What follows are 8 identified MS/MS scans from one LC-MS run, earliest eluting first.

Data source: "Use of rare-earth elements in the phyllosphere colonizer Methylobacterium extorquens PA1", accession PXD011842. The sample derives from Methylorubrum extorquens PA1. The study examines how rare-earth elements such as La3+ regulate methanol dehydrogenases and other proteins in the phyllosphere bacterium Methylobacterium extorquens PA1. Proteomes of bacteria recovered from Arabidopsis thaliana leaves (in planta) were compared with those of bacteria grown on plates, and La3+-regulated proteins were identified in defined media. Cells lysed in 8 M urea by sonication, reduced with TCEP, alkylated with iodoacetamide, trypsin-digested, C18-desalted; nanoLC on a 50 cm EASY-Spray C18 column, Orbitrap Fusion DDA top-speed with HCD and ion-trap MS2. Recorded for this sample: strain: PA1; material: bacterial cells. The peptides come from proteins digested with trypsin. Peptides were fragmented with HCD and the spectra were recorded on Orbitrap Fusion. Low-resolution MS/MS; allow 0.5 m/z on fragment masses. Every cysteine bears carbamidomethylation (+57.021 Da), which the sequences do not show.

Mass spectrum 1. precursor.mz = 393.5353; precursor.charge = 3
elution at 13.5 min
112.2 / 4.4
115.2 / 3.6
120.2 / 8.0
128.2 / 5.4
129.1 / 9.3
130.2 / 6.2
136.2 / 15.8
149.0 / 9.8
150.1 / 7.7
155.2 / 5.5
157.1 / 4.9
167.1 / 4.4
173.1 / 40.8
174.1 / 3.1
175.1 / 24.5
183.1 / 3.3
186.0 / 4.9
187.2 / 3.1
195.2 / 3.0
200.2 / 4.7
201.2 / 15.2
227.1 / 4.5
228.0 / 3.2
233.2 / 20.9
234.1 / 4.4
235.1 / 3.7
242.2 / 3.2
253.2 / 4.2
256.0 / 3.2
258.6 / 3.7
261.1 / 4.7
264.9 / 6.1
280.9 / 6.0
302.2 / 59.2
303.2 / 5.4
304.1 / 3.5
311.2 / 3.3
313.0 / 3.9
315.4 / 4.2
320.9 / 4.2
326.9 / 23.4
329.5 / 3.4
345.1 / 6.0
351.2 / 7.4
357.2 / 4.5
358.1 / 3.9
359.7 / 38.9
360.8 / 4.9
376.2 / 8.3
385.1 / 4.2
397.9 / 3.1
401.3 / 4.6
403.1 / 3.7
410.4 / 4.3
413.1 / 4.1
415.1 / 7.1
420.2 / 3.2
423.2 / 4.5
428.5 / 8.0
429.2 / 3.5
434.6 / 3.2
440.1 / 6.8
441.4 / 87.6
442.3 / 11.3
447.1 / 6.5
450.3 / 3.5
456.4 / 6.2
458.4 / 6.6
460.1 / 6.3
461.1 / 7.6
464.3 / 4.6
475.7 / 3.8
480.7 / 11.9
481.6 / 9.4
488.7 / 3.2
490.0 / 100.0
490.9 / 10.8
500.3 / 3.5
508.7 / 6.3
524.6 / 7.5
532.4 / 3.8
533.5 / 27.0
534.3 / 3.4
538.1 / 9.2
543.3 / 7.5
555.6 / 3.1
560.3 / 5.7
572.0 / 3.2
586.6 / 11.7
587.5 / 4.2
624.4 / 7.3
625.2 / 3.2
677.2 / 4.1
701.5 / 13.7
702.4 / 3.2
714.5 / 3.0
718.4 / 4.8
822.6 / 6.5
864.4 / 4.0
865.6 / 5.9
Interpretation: ISPYDSNARR (0.99)
Source protein: Peptide chain release factor 2 (prfB, A0AAX3W9U9)
Peak assignments: y8++ = 490.0; y7++ = 441.4; y5++ = 302.2; a2 = 173.1; y6++ = 359.7; y9++ = 533.5; y1 = 175.1; y8+++ = 326.9; imm(Y) = 136.2; b2 = 201.2; y8-H2O++ = 480.7; b4 = 461.1

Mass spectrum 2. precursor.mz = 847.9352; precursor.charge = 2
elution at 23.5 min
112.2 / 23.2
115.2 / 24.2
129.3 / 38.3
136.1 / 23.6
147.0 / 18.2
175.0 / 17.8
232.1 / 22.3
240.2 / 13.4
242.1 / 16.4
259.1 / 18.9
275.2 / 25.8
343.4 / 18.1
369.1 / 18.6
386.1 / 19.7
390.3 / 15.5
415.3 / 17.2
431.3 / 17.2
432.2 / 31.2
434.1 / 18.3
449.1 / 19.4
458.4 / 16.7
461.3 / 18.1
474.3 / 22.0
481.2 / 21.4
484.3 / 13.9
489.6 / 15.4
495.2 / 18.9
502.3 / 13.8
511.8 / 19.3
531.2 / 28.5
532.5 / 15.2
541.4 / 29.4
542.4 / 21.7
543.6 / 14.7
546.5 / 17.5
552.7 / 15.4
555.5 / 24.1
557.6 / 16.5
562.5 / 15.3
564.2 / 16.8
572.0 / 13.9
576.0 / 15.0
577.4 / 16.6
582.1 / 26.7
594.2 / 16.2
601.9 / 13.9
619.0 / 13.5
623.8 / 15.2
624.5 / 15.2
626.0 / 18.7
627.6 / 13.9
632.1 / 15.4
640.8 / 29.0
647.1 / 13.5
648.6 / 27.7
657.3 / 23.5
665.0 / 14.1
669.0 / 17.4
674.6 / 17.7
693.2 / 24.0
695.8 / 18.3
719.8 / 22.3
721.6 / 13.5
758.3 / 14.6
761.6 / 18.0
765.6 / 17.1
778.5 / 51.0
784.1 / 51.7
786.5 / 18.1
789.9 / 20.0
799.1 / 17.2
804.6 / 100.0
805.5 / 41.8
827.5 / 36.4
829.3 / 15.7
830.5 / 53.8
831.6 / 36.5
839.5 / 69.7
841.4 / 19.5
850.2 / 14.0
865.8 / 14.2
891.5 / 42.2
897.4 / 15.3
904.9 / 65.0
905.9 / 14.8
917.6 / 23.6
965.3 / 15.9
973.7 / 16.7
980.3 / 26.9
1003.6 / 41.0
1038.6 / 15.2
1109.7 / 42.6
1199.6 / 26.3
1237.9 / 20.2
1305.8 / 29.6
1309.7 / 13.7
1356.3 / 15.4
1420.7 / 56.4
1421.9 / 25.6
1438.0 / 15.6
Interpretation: KEEAQAFLGTTEDKK (0.99)
Peak assignments: b7 = 804.6; b13 = 1420.7; y14++ = 784.1; y7 = 778.5; y10 = 1109.7; y8 = 891.5; b7 isotope = 805.5; y1-H2O = 129.3; b12 = 1305.8; y2 = 275.2; b13 isotope = 1421.9; y10++ = 555.5; b8 = 917.6; b6 = 657.3; b3-H2O = 369.1; y1 = 147.0; b7-H2O = 786.5; b4 = 458.4; y3 = 390.3; y9 = 1038.6; y4-NH3 = 502.3; y6 = 721.6; b2-H2O = 240.2

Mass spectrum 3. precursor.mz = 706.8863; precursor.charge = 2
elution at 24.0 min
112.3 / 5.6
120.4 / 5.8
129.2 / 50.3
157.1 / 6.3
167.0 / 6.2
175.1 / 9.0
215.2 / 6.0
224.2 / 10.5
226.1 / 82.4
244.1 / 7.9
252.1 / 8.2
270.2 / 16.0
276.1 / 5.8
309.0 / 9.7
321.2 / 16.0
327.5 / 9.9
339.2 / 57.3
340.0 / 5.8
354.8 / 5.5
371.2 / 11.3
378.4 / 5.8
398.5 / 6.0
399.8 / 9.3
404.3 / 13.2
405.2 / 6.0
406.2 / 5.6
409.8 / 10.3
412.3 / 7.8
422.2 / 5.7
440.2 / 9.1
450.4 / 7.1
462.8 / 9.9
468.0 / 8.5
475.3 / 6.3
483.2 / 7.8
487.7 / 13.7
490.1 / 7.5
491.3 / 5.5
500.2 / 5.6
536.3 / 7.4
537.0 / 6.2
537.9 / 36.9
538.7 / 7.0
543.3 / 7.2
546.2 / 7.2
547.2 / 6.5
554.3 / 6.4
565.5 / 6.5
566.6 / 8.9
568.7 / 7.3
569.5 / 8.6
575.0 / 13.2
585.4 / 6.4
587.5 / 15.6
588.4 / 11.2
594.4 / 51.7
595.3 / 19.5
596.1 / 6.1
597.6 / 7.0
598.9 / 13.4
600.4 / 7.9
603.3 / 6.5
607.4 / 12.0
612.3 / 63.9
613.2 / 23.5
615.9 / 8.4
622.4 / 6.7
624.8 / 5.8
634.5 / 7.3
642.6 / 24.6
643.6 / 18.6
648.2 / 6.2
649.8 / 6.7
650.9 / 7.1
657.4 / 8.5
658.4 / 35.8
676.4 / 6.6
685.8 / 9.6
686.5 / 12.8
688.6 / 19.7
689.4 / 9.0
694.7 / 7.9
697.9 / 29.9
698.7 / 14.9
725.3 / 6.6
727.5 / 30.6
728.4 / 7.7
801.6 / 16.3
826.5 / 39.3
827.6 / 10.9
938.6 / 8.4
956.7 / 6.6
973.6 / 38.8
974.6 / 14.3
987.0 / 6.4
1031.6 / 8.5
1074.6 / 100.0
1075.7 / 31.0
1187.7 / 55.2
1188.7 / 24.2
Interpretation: PKITFVDHAGTAR (0.99)
Source protein: Ferredoxin (BK022_17250, A0A1S1P332)
Peak assignments: y10 = 1074.6; b2 = 226.1; y6 = 612.3; b3 = 339.2; y11 = 1187.7; y11++ = 594.4; y8 = 826.5; y9 = 973.6; y10++ = 537.9; y12++ = 658.4; y10 isotope = 1075.7; y7 = 727.5; precursor-H2O++ = 697.9; y11 isotope = 1188.7; y6 isotope = 613.2; b7 = 801.6; b3-H2O = 321.2; b5 = 587.5; y9 isotope = 974.6; y4 = 404.3; b6 = 686.5; y8 isotope = 827.6; b4 = 440.2; y1 = 175.1; b5-H2O = 569.5; b8 = 938.6; y7 isotope = 728.4; y5 = 475.3

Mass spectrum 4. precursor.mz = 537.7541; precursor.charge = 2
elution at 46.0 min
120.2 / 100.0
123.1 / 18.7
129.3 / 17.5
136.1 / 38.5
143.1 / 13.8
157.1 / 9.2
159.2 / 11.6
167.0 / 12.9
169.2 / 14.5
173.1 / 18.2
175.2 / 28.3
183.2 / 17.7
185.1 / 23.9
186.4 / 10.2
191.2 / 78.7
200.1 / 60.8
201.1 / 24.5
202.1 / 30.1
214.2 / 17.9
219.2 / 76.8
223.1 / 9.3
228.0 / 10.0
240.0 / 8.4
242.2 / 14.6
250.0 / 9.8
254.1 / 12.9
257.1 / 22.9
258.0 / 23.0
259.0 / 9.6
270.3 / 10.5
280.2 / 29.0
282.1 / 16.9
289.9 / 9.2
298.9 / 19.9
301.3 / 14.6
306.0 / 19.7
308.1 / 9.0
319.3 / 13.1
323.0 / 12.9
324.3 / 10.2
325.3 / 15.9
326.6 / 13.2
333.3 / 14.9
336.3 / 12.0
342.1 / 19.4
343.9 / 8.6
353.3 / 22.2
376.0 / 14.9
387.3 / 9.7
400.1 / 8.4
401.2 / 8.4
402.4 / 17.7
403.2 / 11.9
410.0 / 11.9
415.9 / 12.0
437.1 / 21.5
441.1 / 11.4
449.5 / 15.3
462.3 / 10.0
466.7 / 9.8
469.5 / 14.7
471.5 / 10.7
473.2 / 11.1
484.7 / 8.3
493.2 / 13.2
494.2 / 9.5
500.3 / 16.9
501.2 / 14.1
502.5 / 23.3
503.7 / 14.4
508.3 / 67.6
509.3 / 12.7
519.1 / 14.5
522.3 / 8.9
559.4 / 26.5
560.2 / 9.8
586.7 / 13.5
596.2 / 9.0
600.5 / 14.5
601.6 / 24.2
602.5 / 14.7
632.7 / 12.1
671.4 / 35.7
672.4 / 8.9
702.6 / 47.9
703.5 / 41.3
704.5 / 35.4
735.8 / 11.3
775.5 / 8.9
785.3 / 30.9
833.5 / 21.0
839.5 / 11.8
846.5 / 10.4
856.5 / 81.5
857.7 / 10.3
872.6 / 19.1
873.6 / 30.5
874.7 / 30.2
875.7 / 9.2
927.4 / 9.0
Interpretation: FAANYAFDR (0.99)
Peak assignments: y7 = 856.5; a2 = 191.2; b2 = 219.2; y4 = 508.3; imm(Y) = 136.1; y5 = 671.4; y6 = 785.3; y1 = 175.2; y4 isotope = 509.3; b4-NH3 = 387.3; y8 = 927.4; y5 isotope = 672.4

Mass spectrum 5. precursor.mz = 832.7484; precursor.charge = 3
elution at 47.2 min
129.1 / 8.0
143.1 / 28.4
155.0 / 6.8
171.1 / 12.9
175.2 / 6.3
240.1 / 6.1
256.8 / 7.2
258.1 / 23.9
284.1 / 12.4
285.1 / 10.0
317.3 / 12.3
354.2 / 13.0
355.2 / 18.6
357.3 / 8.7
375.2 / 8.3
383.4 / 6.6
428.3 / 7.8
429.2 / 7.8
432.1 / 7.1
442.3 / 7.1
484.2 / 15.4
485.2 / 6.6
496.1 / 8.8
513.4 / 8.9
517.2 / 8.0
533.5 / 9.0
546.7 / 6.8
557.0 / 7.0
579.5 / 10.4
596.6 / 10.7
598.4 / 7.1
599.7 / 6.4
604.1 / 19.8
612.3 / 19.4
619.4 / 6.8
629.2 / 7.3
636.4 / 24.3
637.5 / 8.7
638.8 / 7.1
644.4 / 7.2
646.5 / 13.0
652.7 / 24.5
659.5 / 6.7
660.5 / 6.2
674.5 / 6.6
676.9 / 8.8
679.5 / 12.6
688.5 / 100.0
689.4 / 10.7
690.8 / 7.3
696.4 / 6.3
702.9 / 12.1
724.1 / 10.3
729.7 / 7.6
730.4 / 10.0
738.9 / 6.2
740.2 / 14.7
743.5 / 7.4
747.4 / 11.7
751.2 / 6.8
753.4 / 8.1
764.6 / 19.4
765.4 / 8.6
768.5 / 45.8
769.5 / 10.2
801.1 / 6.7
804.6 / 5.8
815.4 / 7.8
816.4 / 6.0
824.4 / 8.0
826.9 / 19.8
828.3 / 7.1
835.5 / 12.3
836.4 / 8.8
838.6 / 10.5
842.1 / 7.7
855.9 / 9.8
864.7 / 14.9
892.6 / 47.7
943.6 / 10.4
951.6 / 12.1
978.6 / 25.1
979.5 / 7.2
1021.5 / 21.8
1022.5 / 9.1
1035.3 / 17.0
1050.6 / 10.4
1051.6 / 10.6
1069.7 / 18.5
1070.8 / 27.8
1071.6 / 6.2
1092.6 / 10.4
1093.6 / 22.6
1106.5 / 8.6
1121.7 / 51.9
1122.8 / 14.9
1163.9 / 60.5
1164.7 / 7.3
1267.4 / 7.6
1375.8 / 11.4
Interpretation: AVGEALARPGGAAPGEAEGAQGFDAAR (0.99)
Peak assignments: y14++ = 688.5; y25++ = 1163.9; b13 = 1121.7; y9 = 892.6; b8 = 768.5; a2 = 143.1; y23++ = 1070.8; y21++ = 978.6; y6 = 636.4; y10 = 1021.5; precursor-H2O+++ = 826.9; b7 = 612.3; y7 = 764.6; y22++ = 1035.3; b13 isotope = 1122.8; b2 = 171.1; y3 = 317.3; y8 = 835.5; b16++ = 702.9; y7-NH3 = 747.4; y14 = 1375.8; y5 = 579.5; y11 = 1092.6; b12 = 1050.6; y15++ = 724.1; b8 isotope = 769.5; y10 isotope = 1022.5; a6 = 513.4; y6 isotope = 637.5; b4 = 357.3; y7 isotope = 765.4; b5 = 428.3; y4 = 432.1; y6-NH3 = 619.4; y1 = 175.2

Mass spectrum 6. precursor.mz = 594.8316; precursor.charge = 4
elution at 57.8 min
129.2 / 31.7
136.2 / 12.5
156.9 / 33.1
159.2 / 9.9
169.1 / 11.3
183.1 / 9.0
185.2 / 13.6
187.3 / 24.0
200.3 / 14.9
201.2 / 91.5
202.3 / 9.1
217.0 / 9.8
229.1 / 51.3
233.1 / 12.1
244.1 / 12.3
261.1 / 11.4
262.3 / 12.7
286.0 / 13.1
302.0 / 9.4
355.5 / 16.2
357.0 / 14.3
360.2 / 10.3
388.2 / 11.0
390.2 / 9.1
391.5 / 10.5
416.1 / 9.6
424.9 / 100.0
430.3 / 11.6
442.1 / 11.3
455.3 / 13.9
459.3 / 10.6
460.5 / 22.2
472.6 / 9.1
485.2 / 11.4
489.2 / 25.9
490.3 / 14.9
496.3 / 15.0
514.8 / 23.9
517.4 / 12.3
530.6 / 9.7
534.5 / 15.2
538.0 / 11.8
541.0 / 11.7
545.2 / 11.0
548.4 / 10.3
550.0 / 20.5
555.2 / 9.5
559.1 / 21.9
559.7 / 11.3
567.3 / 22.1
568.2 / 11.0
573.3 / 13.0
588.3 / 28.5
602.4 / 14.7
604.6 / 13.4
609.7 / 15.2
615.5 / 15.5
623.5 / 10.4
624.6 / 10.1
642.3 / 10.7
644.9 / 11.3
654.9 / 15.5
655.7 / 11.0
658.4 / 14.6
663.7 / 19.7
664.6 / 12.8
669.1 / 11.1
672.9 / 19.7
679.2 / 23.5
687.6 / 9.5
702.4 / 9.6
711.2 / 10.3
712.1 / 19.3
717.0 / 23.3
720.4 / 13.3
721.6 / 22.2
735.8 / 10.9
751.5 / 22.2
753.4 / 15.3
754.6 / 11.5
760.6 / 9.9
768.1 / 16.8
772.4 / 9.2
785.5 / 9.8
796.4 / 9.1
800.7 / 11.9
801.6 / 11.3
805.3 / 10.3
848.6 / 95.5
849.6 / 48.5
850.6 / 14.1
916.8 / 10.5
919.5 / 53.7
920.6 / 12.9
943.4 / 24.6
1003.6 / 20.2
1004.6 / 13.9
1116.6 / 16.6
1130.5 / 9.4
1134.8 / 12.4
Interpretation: VENSDIKVGSTLTIAPYVVKDK (0.99)
Peak assignments: y7++ = 424.9; y7 = 848.6; a2 = 201.2; y8 = 919.5; b2 = 229.1; y7 isotope = 849.6; y1-H2O = 129.2; y5 = 588.3; y4 = 489.2; y6 = 751.5; b13++ = 672.9; y10-NH3 = 1116.6; y8 isotope = 920.6; b5 = 545.2; y17++ = 916.8; b11 = 1130.5; y3 = 390.2

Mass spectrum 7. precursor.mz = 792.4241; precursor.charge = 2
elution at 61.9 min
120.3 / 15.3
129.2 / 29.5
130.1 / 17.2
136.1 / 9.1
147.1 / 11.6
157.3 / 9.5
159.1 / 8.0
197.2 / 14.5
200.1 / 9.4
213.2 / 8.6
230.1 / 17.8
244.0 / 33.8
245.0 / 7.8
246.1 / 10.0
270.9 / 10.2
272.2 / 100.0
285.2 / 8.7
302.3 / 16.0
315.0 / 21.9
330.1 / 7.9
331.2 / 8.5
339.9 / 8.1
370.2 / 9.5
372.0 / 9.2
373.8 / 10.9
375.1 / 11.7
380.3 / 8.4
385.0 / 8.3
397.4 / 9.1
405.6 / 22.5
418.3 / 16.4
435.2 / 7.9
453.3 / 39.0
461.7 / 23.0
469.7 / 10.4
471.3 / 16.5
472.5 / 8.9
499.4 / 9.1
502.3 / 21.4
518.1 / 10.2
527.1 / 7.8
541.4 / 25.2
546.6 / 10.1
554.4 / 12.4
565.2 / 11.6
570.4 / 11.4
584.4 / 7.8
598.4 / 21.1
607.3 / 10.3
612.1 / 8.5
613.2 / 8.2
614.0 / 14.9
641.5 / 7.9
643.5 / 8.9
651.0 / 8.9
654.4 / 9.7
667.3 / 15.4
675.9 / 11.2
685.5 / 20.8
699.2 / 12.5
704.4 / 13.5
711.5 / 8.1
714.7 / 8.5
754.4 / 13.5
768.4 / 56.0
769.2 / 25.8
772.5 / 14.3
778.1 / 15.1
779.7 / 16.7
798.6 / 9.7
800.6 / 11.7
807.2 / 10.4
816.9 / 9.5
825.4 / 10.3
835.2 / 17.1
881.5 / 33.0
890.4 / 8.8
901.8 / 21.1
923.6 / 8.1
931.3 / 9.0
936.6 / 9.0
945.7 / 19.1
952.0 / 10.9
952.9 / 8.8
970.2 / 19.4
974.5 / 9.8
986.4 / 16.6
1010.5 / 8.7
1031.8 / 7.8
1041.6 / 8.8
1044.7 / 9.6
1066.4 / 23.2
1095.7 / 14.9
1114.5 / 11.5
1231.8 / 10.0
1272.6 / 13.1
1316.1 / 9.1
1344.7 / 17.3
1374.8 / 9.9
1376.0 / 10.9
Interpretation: SASGSVTIIGLGPGDPR (0.99)
Source protein: Precorrin-3B C(17)-methyltransferase (cobJ, A0AAX3WNA9)
Peak assignments: y2 = 272.2; y8 = 768.4; y9 = 881.5; y8 isotope = 769.2; y5 = 541.4; y6 = 598.4; b11 = 986.4; b6-H2O = 471.3; y11 = 1095.7; b3 = 246.1; y3-NH3 = 370.2; b5-H2O = 372.0; b4-H2O = 285.2; y8++ = 385.0; y7 = 711.5; b2 = 159.1; y13++ = 641.5

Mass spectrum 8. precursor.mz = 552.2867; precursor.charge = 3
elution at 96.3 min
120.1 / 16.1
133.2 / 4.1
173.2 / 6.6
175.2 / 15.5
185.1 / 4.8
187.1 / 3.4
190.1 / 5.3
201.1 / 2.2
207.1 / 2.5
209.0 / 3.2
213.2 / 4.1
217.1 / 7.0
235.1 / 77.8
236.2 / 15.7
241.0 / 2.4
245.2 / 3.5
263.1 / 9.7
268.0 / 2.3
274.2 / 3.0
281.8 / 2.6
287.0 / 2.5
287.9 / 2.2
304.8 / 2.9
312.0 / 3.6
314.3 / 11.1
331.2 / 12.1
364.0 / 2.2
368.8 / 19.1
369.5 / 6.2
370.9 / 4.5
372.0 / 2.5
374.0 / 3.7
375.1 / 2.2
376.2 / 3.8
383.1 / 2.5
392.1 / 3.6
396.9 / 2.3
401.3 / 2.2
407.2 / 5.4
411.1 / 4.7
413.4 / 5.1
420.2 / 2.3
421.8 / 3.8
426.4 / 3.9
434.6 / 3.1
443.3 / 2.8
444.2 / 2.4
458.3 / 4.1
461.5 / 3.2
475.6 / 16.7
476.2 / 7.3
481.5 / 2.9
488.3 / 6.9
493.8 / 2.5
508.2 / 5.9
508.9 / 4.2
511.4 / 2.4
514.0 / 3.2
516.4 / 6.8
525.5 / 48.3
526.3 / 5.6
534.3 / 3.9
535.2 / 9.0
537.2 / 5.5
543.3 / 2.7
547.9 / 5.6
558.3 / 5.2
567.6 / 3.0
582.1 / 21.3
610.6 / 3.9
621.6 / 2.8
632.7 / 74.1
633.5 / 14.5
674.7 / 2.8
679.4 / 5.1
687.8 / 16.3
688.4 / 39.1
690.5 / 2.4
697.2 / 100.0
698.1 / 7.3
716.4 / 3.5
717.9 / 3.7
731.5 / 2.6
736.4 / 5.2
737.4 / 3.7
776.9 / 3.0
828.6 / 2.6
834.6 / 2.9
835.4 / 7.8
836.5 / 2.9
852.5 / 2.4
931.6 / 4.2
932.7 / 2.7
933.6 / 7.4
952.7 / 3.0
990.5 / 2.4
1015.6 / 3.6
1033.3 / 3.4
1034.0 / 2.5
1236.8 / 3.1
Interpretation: DFETIVVDYIERR (0.99)
Source protein: 4-hydroxy-3-methylbut-2-en-1-yl diphosphate synthase (flavodoxin) (ispG, A0A2N9AUL0)
Peak assignments: y11++ = 697.2; a2 = 235.1; y10++ = 632.7; y8++ = 525.5; y9++ = 582.1; y5++ = 368.8; y7++ = 475.6; y11-H2O++ = 687.8; imm(F) = 120.1; y1 = 175.2; y2 = 331.2; y2-NH3 = 314.3; b2 = 263.1; y5 = 736.4; b3 = 392.1